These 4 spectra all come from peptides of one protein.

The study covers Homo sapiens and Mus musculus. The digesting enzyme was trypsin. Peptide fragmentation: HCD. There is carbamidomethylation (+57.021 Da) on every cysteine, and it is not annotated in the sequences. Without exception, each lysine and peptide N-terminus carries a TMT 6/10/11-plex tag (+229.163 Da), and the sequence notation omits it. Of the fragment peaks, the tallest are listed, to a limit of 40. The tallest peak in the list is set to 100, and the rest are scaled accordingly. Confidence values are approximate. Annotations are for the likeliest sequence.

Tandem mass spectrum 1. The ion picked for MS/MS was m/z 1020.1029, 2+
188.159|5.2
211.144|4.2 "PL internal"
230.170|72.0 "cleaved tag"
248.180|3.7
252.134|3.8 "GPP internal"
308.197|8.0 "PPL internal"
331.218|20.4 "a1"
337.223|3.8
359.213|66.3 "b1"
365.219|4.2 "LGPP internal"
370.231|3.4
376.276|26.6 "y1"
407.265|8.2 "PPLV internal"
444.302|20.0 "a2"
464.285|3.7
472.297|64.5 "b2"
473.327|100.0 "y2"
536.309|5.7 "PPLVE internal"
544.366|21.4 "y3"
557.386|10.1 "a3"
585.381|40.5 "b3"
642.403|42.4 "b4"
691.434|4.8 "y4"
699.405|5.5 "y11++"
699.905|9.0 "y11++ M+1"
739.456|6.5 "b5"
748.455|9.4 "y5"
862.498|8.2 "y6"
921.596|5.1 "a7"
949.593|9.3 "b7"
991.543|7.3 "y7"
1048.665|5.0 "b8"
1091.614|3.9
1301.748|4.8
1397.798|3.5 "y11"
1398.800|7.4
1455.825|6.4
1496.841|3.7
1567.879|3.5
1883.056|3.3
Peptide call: ELLGPPLVENGFAPK
How sure: 99%

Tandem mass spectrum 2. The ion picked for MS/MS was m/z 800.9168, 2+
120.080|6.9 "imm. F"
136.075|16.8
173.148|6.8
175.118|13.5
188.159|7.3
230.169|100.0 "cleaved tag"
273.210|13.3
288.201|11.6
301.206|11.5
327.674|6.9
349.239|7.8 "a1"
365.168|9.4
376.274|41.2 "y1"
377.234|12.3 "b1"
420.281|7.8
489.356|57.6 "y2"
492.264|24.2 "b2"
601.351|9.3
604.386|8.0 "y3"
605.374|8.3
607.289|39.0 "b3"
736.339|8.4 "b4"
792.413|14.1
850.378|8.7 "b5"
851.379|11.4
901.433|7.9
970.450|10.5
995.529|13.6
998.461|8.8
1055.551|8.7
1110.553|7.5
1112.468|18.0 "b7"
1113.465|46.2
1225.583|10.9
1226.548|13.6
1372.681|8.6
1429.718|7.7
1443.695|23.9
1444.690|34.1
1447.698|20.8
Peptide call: FDDENFDLK
How sure: 99%

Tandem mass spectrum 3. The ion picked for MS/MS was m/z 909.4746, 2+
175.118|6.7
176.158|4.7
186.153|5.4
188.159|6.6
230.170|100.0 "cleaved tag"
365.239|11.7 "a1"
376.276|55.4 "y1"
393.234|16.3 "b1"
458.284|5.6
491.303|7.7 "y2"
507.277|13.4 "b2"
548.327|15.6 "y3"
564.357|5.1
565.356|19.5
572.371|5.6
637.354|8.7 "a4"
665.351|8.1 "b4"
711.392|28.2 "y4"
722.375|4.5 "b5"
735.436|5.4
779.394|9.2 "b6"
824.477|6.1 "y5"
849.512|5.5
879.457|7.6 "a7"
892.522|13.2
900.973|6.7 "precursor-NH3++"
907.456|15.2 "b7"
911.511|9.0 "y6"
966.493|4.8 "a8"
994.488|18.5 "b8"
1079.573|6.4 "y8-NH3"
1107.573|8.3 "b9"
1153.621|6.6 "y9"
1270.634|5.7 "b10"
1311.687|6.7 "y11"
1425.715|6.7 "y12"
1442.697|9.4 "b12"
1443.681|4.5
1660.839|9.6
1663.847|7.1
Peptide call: YNGTGGQSIYGDK
How sure: 99%

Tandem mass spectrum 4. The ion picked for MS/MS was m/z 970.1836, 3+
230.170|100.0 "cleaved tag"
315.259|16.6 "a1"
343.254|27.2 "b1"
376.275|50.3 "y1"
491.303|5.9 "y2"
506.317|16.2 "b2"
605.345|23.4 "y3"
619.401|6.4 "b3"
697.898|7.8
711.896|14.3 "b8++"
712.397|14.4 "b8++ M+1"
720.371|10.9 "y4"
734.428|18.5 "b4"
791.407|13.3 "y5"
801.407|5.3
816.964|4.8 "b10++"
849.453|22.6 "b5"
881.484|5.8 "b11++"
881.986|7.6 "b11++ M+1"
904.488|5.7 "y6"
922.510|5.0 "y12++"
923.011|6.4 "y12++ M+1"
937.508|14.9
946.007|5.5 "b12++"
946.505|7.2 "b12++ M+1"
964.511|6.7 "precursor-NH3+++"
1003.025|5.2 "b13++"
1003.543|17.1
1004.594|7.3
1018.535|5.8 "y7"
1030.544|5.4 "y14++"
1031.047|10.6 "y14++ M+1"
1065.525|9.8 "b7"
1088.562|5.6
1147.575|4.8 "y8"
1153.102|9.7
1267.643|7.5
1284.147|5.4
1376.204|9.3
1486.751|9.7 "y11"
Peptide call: LYLDDSEKPLEENLADNDK
How sure: 99%

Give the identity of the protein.
E3 SUMO-protein ligase RanBP2 (Ranbp2, Q9ERU9, Mus musculus).